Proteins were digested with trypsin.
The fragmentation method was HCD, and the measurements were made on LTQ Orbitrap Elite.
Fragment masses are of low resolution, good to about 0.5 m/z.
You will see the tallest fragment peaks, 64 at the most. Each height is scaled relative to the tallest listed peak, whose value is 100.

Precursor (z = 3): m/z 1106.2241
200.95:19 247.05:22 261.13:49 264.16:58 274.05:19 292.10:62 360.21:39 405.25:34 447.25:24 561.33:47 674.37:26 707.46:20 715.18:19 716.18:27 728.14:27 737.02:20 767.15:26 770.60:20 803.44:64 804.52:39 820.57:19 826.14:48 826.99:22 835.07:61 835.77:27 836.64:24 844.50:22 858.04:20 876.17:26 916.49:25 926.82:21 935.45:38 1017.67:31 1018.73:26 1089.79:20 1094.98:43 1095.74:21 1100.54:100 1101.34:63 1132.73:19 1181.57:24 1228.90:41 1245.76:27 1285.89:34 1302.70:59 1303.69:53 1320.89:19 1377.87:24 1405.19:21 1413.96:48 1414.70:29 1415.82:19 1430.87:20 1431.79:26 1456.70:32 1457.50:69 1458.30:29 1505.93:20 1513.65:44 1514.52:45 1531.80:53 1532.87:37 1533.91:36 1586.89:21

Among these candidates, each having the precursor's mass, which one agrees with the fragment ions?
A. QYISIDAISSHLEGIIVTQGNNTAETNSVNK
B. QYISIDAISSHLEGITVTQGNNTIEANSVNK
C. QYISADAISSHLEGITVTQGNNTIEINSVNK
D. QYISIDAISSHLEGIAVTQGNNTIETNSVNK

Candidate C.

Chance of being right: 0.98
Fragment matches:
mz,ion
261.13,y2+
360.21,y3+
447.25,y4+
561.33,y5+
674.37,y6+
803.44,y7+
916.49,y8+
1017.67,y9+
1245.76,y11+
1302.70,y12+
1430.87,y13+
716.18,y13++
1531.80,y14+
1377.87,y26++
1456.70,y28++
1513.65,y29++
292.10,b2+
405.25,b3+
737.02,b14++
274.05,b2-H2O+
835.07,b16-H2O++
264.16,a2+
1100.54,parent-H2O+++
804.52,y7+ isotope
1303.69,y12+ isotope
1532.87,y14+ isotope